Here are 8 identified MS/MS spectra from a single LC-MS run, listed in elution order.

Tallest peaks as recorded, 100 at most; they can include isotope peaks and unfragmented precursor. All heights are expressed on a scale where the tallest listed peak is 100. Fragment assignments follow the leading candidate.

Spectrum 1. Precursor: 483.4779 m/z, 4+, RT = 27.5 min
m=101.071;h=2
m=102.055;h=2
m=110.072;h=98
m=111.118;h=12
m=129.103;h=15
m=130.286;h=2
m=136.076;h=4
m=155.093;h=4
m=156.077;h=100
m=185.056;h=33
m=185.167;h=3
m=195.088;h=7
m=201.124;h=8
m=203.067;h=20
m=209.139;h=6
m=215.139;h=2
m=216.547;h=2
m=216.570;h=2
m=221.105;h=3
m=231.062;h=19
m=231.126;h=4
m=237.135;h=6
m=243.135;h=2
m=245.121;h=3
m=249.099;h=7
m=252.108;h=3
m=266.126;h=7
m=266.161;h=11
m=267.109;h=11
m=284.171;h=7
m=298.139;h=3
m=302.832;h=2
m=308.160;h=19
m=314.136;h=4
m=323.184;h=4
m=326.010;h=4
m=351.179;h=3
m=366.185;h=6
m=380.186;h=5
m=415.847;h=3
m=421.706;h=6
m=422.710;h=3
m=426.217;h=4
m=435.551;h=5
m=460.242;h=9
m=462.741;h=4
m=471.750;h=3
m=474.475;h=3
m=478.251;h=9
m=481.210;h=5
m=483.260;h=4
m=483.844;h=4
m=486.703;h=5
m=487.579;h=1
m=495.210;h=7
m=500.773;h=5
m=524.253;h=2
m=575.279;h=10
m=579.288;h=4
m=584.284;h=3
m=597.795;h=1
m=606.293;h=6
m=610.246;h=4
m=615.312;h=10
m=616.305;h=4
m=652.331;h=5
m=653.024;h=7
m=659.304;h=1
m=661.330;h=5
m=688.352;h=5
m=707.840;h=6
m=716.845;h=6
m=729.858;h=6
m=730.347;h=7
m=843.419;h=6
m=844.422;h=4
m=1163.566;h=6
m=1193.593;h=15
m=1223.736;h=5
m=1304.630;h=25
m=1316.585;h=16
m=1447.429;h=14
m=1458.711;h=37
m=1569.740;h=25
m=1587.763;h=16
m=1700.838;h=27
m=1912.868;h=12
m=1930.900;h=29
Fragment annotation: 156.08 is y1 +H | 284.17 is y2 +K | 478.25 is y4 +GH | 615.31 is y5 +H | 308.16 is y5^2+ | 730.35 is y6 +D | 843.42 is y7 +L | 471.75 is y8^2+ +V | 1193.59 is y11 +GGH | 661.33 is y12^2+ +Q | 1458.71 is y13 +H | 729.86 is y13^2+ | 1587.76 is y14 +E | 1700.84 is y15 +L | 231.06 is b2 +DD | 610.25 is b5 +LEH | 495.21 is b9^2+ | 1316.59 is b12 +VLD | 266.16 is y2-18 | 460.24 is y4-18 | 462.74 is y8-18^2+ | 1304.63 is y12-17 | 652.33 is y12-18^2+ | 1569.74 is y14-18 | 203.07 is a2 | 1930.90 is precursor | 195.09 is GH internal | 209.14 is HV-28 internal | 215.14 is LE-28 internal | 237.14 is HV internal | 243.14 is LE internal | 249.10 is EH-18 internal | 252.11 is GGH internal | 266.13 is HQ internal | 267.11 is EH internal | 323.18 is GHK internal | 351.18 is GGHV internal | 101.07 is Imm-Q | 102.06 is Imm-E | 110.07 is Imm-H | 844.42 is y7 isotope
Top hit: DDLEHQGGHVLDHGHKH, confident, 99%
Calculated mass: 1929.8830 Da | Species: Homo sapiens | Precursor neutral mass: 1929.882 Da

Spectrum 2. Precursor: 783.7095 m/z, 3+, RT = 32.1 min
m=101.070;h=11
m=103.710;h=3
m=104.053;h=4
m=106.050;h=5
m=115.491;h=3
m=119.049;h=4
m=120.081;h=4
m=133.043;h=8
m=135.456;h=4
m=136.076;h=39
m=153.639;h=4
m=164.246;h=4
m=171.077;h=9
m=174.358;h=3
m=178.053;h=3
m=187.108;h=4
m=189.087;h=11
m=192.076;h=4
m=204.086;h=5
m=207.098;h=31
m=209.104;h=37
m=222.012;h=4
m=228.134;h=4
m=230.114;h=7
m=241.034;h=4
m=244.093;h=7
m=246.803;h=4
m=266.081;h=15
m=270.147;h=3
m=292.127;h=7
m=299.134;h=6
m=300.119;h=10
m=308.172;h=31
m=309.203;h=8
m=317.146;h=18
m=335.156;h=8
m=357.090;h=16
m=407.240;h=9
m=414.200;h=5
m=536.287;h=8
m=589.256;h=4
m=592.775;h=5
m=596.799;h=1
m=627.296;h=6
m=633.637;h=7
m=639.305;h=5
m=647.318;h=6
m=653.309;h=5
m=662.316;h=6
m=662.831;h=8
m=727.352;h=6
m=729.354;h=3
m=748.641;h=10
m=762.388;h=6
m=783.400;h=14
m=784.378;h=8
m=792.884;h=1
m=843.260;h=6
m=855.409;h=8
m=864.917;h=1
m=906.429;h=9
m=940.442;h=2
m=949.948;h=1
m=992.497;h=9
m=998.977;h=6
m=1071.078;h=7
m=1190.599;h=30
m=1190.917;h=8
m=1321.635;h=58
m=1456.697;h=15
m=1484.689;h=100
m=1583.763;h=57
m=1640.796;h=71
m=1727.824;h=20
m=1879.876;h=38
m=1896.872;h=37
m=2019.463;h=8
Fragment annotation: 106.05 is y1 +S | 207.10 is y2 +T | 335.16 is y3 +Q | 209.10 is b2 +AH | 308.17 is b3 +V | 407.24 is b4 +V | 536.29 is b5 +E | 992.50 is b9 | 1190.60 is b11 +PT | 1321.64 is b12 +M | 1484.69 is b13 +Y | 1583.76 is b14 +V | 1640.80 is b15 +G | 1727.82 is b16 +S | 189.09 is y2-18 | 317.15 is y3-18 | 855.41 is b16-18^2+ | 906.43 is b17-17^2+ | 949.95 is b18-17^2+ | 998.98 is b19-18^2+ | 1456.70 is a13 | 187.11 is SV internal | 228.13 is VQ internal | 230.11 is QT internal | 101.07 is Imm-Q | 104.05 is Imm-M | 136.08 is Imm-Y
Top hit: AHVVEGNREPTMYVGSTSVQTS, confident, 99%
Calculated mass: 2348.1067 Da | Species: Homo sapiens | Precursor neutral mass: 2348.107 Da

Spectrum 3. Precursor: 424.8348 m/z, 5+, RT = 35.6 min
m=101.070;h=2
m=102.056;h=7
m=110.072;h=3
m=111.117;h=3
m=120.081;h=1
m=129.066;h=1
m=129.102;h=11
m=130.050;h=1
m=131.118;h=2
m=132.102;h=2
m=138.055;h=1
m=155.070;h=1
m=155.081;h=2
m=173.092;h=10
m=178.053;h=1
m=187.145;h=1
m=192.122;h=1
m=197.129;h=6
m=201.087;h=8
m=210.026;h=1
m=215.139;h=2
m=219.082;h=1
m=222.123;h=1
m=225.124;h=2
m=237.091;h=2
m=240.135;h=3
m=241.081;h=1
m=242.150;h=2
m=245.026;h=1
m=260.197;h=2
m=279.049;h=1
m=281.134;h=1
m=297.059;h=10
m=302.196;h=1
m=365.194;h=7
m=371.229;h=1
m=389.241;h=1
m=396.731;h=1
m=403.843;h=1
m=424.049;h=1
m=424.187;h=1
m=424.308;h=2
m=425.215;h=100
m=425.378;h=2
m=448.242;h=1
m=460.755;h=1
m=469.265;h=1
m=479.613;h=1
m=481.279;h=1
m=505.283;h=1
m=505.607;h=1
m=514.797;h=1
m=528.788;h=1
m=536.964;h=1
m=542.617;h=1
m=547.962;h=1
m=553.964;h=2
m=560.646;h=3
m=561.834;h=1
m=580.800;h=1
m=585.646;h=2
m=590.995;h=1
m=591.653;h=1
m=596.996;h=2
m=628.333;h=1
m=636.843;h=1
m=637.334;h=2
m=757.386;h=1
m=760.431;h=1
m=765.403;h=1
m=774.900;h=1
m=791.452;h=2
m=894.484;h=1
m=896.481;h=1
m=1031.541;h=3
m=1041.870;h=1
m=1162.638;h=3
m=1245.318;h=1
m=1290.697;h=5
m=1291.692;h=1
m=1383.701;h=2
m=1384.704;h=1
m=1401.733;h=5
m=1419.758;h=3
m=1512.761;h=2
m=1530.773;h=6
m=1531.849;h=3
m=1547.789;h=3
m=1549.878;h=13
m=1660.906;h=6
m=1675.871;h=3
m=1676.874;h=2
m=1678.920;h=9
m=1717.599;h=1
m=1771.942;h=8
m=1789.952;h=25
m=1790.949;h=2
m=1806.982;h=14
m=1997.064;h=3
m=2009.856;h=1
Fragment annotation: 132.10 is y1 +L | 260.20 is y2 +K | 389.24 is y3 +E | 896.48 is y7 | 505.28 is y8^2+ +L | 1549.88 is y13 | 1678.92 is y14 +E | 1806.98 is y15 +Q | 201.09 is b2 +AE | 371.23 is y3-18 | 1660.91 is y14-18 | 1789.95 is y15-17 | 173.09 is a2 | 101.07 is Imm-Q | 102.06 is Imm-E | 110.07 is Imm-H | 1790.95 is y15-17 isotope
Top hit: AELQEGARQKLHELQEKL, confident, 99%
Calculated mass: 2119.1386 Da | Species: Homo sapiens | Precursor neutral mass: 2119.138 Da

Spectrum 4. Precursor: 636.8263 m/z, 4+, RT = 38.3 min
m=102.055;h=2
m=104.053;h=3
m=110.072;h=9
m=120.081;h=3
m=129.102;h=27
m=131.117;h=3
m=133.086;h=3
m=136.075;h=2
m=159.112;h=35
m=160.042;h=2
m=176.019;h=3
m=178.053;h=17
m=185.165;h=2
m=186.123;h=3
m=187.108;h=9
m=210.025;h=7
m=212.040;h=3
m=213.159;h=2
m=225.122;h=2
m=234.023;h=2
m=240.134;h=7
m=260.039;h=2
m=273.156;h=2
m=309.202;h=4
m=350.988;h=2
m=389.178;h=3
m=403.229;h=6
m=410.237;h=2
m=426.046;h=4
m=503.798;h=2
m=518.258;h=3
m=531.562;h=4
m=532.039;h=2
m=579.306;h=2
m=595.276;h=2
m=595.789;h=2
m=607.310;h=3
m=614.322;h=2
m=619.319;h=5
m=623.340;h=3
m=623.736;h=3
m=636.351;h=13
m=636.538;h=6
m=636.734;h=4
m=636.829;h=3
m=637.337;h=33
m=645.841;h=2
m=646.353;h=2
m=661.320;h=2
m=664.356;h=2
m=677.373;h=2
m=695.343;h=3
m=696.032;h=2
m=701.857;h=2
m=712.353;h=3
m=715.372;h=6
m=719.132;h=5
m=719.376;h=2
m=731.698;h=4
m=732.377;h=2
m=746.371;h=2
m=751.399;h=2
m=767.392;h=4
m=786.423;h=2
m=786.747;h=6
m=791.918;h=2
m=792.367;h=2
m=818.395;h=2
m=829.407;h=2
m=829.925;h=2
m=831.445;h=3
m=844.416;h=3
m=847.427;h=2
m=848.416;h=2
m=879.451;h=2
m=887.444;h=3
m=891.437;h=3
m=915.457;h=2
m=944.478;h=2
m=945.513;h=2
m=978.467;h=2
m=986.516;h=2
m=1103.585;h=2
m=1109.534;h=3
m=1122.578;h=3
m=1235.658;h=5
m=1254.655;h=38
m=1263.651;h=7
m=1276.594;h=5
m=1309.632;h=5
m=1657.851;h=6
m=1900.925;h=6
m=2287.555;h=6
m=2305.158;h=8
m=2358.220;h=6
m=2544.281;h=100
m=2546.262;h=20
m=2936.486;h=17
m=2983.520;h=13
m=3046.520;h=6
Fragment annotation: 403.23 is y3 +LRD | 518.26 is y4 +D | 646.35 is y5 +K | 1122.58 is y9 | 1235.66 is y10 +L | 715.37 is y12^2+ +GH | 1657.85 is y14 +VE | 915.46 is y16^2+ +GD | 1900.93 is y17 +A | 712.35 is y19^3+ +PH | 2305.16 is y21 +LG | 240.13 is b2 +(pyro)-QK | 410.24 is b4 +LG | 887.44 is b9 | 986.52 is b10 +V | 1309.63 is b13 +EGH | 746.37 is b15-18^2+ | 636.83 is precursor^4+ | 2544.28 is precursor | 102.06 is Imm-E | 110.07 is Imm-H | 120.08 is Imm-F
Top hit: (pyro)-QKLGPHAGDVEGHLSFLEKDLRD, confident, 99%
Calculated mass: 2543.2769 Da | Species: Homo sapiens | Precursor neutral mass: 2543.276 Da

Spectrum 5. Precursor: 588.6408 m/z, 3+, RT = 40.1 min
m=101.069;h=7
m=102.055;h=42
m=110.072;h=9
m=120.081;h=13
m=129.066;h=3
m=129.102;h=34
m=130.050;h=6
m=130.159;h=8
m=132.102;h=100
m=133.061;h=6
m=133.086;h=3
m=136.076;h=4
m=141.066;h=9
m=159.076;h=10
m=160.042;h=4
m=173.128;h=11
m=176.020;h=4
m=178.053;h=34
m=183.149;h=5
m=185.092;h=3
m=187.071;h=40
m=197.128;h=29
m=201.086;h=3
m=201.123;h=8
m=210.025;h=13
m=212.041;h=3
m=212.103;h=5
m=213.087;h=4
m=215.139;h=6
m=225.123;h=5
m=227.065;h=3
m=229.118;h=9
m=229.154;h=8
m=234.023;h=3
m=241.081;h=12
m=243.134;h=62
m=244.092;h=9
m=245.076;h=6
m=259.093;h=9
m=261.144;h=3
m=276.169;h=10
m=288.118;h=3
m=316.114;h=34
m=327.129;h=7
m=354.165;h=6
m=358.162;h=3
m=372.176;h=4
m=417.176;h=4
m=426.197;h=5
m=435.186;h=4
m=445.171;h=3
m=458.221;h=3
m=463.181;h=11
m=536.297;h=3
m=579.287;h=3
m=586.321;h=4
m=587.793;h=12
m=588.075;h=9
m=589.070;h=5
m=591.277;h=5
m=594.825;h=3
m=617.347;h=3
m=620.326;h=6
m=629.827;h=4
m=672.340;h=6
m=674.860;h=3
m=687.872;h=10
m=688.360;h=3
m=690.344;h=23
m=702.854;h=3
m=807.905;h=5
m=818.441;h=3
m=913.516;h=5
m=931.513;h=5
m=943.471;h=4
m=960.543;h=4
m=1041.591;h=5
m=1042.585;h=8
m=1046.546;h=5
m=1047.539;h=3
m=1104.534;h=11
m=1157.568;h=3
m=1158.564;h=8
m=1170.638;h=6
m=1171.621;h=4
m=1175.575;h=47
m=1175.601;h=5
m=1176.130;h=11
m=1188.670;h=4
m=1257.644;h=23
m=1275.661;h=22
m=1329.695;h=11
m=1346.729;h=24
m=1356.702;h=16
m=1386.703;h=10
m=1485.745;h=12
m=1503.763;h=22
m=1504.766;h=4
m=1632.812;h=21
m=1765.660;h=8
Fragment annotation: 132.10 is y1 +L | 261.14 is y2 +E | 187.07 is b2 +AD | 316.11 is b3 +E | 463.18 is b4 +F | 591.28 is b5 +K | 690.34 is b6 +V | 818.44 is b7 +K | 1046.55 is b9 +ID | 1275.66 is b11 +QT | 687.87 is b12^2+ +V | 1503.76 is b13 +E | 1632.81 is b14 +E | 243.13 is y2-18 | 372.18 is y3-18 | 445.17 is b4-18 | 672.34 is b6-18 | 913.52 is b8-18 | 1257.64 is b11-18 | 1485.75 is b13-18 | 807.91 is b14-18^2+ | 159.08 is a2 | 288.12 is a3 | 435.19 is a4 | 173.13 is TV-28 internal | 201.12 is TV internal | 227.07 is DE-18 internal | 229.12 is ID internal | 241.08 is EE-18 internal | 244.09 is DQ internal | 245.08 is DE internal | 259.09 is EE internal | 276.17 is FK internal | 358.16 is VEE internal | 458.22 is IDQT internal | 101.07 is Imm-Q | 102.06 is Imm-E | 120.08 is Imm-F | 1504.77 is b13 isotope
Top hit: ADEFKVKIDQTVEEL, confident, 99%
Calculated mass: 1762.8989 Da | Species: Homo sapiens | Precursor neutral mass: 1762.901 Da

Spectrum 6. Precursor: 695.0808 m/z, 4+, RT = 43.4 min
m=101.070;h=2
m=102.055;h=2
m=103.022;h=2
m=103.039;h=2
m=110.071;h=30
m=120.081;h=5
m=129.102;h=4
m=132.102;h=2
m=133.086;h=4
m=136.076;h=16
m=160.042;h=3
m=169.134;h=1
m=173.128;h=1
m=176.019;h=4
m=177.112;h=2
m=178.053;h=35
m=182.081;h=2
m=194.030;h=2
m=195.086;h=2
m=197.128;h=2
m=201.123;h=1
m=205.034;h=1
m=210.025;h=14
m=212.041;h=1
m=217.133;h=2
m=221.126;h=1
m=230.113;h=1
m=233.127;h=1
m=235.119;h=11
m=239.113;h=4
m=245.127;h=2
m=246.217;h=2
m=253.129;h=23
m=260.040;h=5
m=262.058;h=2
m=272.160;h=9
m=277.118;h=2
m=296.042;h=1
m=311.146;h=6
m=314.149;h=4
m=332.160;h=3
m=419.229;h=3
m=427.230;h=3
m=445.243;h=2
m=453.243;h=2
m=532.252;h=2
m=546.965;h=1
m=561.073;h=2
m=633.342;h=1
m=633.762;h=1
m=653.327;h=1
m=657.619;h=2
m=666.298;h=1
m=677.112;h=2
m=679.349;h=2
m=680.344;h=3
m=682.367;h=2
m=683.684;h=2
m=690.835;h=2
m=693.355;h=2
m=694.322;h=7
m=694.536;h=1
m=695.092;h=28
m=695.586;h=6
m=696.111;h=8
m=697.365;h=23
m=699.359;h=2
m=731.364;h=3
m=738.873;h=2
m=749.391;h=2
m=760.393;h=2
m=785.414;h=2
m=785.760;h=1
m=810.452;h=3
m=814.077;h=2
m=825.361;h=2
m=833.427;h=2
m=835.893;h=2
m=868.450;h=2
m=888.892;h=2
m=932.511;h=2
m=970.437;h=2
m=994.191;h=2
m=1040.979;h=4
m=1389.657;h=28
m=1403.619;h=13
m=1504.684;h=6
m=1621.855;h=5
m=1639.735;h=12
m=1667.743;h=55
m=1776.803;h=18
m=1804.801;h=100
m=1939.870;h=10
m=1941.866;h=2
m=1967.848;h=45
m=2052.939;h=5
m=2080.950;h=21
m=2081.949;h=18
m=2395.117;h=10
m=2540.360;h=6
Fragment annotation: 253.13 is y2 +PH | 453.24 is y4 +SL | 697.37 is y6 +PF | 810.45 is y7 +L | 2395.12 is y19 | 532.25 is b8^2+ | 1403.62 is b11 +PQD | 1504.68 is b12 +T | 1667.74 is b13 +Y | 1804.80 is b14 +H | 1967.85 is b15 +Y | 2080.95 is b16 +L | 1040.98 is b16^2+ | 235.12 is y2-18 | 679.35 is y6-18 | 825.36 is b13-18^2+ | 1776.80 is a14 | 1939.87 is a15 | 690.84 is precursor-17^4+ | 173.13 is SL-28 internal | 201.12 is SL internal | 217.13 is PF-28 internal | 245.13 is PF internal | 314.15 is PFS-18 internal | 332.16 is PFS internal | 445.24 is LPFS internal | 101.07 is Imm-Q | 102.06 is Imm-E | 110.07 is Imm-H | 120.08 is Imm-F | 136.08 is Imm-Y | 2081.95 is b16 isotope
Top hit: (pyro)-QDRFFTREPQDTYHYLPFSLPH, fairly confident, 90%
Calculated mass: 2776.3034 Da | Species: Homo sapiens | Precursor neutral mass: 2776.294 Da

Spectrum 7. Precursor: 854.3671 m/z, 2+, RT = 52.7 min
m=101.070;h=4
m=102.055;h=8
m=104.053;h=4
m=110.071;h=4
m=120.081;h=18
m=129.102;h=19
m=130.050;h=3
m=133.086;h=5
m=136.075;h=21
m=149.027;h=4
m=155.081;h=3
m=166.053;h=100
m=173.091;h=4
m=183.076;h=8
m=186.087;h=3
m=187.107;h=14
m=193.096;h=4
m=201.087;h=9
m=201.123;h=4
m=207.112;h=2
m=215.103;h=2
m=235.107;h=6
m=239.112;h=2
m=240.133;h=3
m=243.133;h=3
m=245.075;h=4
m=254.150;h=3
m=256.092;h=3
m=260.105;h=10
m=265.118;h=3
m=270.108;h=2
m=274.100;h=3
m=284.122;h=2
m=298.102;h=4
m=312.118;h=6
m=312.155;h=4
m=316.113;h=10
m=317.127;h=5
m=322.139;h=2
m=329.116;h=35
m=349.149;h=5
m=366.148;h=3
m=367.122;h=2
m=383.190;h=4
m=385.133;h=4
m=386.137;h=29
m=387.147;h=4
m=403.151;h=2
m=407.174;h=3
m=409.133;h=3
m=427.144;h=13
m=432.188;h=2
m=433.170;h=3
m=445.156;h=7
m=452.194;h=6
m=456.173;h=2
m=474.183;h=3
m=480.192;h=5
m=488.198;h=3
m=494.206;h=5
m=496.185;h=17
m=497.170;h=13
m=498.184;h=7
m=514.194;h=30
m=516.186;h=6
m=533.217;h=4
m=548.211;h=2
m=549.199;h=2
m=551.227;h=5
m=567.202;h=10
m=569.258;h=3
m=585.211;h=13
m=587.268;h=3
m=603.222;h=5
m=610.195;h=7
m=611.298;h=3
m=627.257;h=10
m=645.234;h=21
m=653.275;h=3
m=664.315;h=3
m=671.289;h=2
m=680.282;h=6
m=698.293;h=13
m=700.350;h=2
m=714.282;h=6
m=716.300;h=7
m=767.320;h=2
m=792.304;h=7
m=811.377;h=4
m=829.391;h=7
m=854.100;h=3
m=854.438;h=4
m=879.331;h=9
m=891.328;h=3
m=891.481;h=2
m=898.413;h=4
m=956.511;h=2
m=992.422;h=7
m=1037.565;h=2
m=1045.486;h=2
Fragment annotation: 166.05 is y1 +M(ox) | 329.12 is y2 +Y | 386.14 is y3 +G | 514.19 is y4 +Q | 645.23 is y5 +M | 792.30 is y6 +F | 879.33 is y7 +S | 992.42 is y8 +L | 201.09 is b2 +EA | 445.16 is b4 +ED | 516.19 is b5 +A | 603.22 is b6 +S | 716.30 is b7 +L | 829.39 is b8 +L | 265.12 is y2-64 | 322.14 is y3-64 | 496.19 is y4-18 | 497.17 is y4-17 | 183.08 is b2-18 | 312.12 is b3-18 | 427.14 is b4-18 | 498.18 is b5-18 | 585.21 is b6-18 | 698.29 is b7-18 | 811.38 is b8-18 | 898.41 is b9-18 | 1045.49 is b10-18 | 102.06 is a1 | 173.09 is a2 | 488.20 is a5 | 186.09 is QG internal | 201.12 is SL internal | 207.11 is SF-28 internal | 235.11 is SF internal | 245.08 is ED internal | 256.09 is DAS-18 internal | 260.11 is MQ internal | 274.10 is DAS internal | 298.10 is AED-18 internal | 316.11 is AED internal | 317.13 is MQG internal | 349.15 is QGY internal | 366.15 is SFM internal | 387.15 is AEDA internal | 407.17 is FMQ internal | 480.19 is MQGY internal | 494.21 is SFMQ internal | 101.07 is Imm-Q | 104.05 is Imm-M | 120.08 is Imm-F | 136.08 is Imm-Y
Top hit: EAEDASLLSFMQGYM(ox), confident, 99%
Calculated mass: 1706.7168 Da | Species: Homo sapiens | Precursor neutral mass: 1706.720 Da

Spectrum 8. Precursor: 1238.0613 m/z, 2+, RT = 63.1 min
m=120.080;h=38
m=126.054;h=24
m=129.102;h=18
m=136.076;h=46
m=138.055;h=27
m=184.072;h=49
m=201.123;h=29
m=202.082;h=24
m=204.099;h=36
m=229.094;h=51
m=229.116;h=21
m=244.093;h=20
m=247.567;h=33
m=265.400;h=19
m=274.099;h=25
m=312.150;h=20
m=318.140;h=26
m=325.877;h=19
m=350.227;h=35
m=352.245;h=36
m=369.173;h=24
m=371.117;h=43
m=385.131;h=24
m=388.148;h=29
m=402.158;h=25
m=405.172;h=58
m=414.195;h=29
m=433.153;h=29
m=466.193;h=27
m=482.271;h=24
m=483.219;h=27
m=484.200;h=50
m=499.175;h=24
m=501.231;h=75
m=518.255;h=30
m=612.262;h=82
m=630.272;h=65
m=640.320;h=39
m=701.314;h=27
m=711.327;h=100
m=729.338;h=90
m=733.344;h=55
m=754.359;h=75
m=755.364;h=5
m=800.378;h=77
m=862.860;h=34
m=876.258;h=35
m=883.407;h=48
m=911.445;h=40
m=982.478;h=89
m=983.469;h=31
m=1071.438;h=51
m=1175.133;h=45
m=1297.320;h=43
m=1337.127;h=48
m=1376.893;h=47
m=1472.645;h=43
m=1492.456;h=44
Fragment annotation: 204.10 is y2 +NA | 318.14 is y3 +N | 405.17 is y4 +S | 518.26 is y5 +L | 733.34 is y7 +SQ | 229.12 is b2 +EV | 630.27 is b6 | 729.34 is b7 +V | 800.38 is b8 +A | 388.15 is y4-17 | 501.23 is y5-17 | 369.17 is b4-18 | 484.20 is b5-18 | 612.26 is b6-18 | 711.33 is b7-18 | 883.41 is b9-18 | 982.48 is b10-18 | 983.47 is b10-17 | 201.12 is a2 | 184.07 is SN-18 internal | 202.08 is SN internal | 229.09 is NN internal | 244.09 is DQ internal | 402.16 is SADQ internal | 414.20 is ADQV internal | 433.15 is MWD internal | 120.08 is Imm-F | 136.08 is Imm-Y
Top hit: EVSADQVATVMWDYFSQLSNNA, fairly confident, 90%
Calculated mass: 2474.1060 Da | Species: Homo sapiens | Precursor neutral mass: 2474.108 Da

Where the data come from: The sample comes from Homo sapiens. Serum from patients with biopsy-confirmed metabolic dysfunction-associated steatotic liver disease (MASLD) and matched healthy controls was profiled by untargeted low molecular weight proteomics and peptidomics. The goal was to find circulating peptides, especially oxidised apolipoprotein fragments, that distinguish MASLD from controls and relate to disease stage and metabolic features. Sample details: material: serum. The experiment did not involve protease digestion of the sample. Tandem mass spectra were obtained on Q Exactive.